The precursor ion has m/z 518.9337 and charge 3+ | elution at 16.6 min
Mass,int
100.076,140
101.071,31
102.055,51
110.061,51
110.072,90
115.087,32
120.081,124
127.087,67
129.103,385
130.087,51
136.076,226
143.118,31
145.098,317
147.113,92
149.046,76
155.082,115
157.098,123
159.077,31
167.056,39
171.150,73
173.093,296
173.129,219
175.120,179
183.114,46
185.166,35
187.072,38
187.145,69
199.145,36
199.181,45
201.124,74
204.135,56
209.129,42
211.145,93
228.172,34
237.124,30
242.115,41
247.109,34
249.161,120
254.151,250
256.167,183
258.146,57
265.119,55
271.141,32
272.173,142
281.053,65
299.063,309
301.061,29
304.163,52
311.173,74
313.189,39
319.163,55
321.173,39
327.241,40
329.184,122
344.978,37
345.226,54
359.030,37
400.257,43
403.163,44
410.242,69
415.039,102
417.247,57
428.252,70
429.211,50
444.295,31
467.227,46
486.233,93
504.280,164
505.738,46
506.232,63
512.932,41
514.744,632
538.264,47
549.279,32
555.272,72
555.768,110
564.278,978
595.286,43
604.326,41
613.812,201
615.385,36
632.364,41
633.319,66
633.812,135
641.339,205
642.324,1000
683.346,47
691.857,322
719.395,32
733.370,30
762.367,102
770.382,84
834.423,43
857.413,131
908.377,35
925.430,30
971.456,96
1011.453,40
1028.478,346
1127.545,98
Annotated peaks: {"y1 +R": 175.120, "y2 +E": 304.163, "y3 +L": 417.247, "y3++": 209.129, "y4 +S": 504.280, "y5 +H": 641.339, "y5++": 321.173, "y6 +E": 770.382, "y7 +S": 857.413, "y7++": 429.211, "y8 +N": 971.456, "y8++": 486.233, "y9 +G": 1028.478, "y9++": 514.744, "y10 +V": 1127.545, "y10++": 564.278, "y11++ +V": 613.812, "y12++ +G": 642.324, "y13++ +V": 691.857, "b2 +AT": 173.093, "b4 +VG": 329.184, "b5 +V": 428.252, "y9-NH3": 1011.453, "y9-H2O++": 505.738, "y9-NH3++": 506.232, "y10-H2O++": 555.272, "y10-NH3++": 555.768, "y12-H2O++": 633.319, "y12-NH3++": 633.812, "y13-NH3++": 683.346, "y14-H2O++": 733.370, "b2-H2O": 155.082, "b3-H2O": 254.151, "b4-H2O": 311.173, "b5-H2O": 410.242, "a2": 145.098, "a5": 400.257, "precursor-H2O+++": 512.932, "internal-VG-CO": 129.103, "internal-VG": 157.098, "internal-VV-CO": 171.150, "internal-TV-CO": 173.129, "internal-TV-H2O": 183.114, "internal-VV": 199.145, "internal-TV": 201.124, "internal-VGV": 256.167, "internal-TVG": 258.146, "internal-VGN": 271.141, "internal-GVVG": 313.189, "internal-EHSL": 467.227, "immonium E": 102.055, "immonium H": 110.072}
Candidate: ATVGVVGNSEHSLER [firm, 99%]
Monoisotopic mass: 1553.7798 Da
Intensity explained: 73%
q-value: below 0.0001

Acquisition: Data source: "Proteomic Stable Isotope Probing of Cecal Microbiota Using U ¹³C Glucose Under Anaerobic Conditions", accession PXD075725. The enzyme used for digestion was trypsin. Precursors were fragmented using HCD; instrument: Orbitrap Fusion Lumos.